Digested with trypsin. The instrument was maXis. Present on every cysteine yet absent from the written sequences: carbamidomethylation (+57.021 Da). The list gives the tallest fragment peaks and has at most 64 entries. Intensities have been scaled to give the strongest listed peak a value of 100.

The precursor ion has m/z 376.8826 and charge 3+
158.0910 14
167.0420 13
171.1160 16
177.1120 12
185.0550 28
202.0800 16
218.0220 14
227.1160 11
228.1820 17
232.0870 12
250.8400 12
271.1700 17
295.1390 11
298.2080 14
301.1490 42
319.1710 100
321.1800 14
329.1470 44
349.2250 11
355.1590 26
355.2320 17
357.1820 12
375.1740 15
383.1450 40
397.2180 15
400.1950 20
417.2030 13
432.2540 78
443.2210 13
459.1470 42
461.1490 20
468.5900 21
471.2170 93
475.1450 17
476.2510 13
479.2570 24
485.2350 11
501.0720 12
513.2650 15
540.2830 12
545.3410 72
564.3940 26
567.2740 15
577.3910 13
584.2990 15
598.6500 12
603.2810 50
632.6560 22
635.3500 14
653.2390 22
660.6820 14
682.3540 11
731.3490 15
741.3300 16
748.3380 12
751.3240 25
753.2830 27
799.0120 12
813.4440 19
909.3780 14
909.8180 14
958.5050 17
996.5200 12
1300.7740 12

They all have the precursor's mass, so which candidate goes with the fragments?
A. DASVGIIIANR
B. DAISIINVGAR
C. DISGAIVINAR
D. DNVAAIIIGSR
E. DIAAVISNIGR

Best fit: D
b and y ions that find a matching peak: 0 for A, 0 for B, 0 for C, 6 for D and 0 for E.

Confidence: very strong, 99%
Fragment assignments: y1-NH3 (158.0910), a2 (202.0800), a3 (301.1490), y3 (319.1710), b3 (329.1470), VAAI internal (355.2320), y4 (432.2540), a5 (443.2210), b5 (471.2170), y5 (545.3410), b6-NH3 (567.2740), b6 (584.2990)